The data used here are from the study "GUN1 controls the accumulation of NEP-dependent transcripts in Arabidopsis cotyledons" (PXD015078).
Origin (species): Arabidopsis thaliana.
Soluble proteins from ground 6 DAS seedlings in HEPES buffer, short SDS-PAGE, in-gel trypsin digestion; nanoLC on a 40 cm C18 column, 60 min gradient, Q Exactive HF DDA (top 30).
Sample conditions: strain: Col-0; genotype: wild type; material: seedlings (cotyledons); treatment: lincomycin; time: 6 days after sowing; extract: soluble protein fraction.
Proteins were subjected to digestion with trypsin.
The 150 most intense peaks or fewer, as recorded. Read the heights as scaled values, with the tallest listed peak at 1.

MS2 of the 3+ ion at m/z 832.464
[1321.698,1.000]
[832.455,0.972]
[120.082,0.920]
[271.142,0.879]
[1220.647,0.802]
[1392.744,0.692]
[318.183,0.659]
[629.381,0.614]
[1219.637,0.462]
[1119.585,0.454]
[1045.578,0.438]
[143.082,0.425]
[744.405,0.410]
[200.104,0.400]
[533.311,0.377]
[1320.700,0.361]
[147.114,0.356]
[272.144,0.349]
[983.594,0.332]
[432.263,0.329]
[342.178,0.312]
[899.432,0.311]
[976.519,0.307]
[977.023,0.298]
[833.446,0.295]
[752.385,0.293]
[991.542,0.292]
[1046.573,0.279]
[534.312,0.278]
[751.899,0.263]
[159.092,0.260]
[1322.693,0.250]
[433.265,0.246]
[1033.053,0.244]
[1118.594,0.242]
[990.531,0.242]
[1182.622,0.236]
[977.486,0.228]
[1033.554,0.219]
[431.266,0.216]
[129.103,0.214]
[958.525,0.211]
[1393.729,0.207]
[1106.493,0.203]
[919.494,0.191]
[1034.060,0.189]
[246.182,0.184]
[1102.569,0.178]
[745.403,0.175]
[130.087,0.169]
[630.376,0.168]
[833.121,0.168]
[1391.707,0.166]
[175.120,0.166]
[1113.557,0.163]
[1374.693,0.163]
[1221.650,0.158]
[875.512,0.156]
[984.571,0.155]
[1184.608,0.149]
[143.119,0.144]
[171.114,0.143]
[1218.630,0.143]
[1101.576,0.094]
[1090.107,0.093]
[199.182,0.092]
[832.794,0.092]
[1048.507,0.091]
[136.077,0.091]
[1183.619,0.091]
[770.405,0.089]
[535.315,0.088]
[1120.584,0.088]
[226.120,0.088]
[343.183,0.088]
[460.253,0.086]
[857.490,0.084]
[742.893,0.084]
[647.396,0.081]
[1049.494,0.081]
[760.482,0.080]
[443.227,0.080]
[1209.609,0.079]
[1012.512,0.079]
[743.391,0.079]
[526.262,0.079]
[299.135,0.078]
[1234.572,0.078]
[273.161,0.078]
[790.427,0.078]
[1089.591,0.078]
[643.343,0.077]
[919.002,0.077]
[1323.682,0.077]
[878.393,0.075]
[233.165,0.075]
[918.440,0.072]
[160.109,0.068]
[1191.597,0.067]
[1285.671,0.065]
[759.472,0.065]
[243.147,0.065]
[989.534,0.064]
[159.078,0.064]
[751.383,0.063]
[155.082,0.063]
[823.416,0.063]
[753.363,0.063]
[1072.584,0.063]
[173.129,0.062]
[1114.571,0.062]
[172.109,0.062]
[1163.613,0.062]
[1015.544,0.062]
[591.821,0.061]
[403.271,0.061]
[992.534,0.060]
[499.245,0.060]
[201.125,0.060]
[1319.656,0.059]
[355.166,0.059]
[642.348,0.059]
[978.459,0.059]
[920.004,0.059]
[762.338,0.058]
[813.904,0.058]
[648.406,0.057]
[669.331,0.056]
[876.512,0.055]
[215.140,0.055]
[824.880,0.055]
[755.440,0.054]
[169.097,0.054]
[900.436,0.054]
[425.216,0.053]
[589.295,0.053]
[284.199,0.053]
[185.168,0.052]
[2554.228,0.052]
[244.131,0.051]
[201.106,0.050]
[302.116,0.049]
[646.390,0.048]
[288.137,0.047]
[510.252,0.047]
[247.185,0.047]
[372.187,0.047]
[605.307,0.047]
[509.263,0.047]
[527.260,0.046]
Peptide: GLFIIDKEGVIQHSTIN[+0.9840]NLGIGR
ID confidence: 0.95
Could also be: nothing close
Modifications: deamidation on N17 | Elemental formula: C111H183N31O34 | Intensity explained: 25% | Backbone bonds with an ion: 14 of 22 | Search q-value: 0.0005 | Observed mass: 2494.370 Da
Fragment assignments:
175.120: y1
629.381: y6
744.405: y7
857.490: y8
958.525: y9
1045.578: y10
1182.622: y11
591.821: y11 2+
790.427: y15 2+
919.002: y17 2+
976.519: y18 2+
1033.053: y19 2+
1089.591: y20 2+
171.114: b2
318.183: b3
431.266: b4
1072.584: b10
143.119: a2
403.271: a4
284.199: internal LGI
120.082: Imm-F
745.403: y7 13C
977.023: y18 2+ 13C
1033.554: y19 2+ 13C
1034.060: y19 2+ 13C2
1046.573: y10 13C
1183.619: y11 13C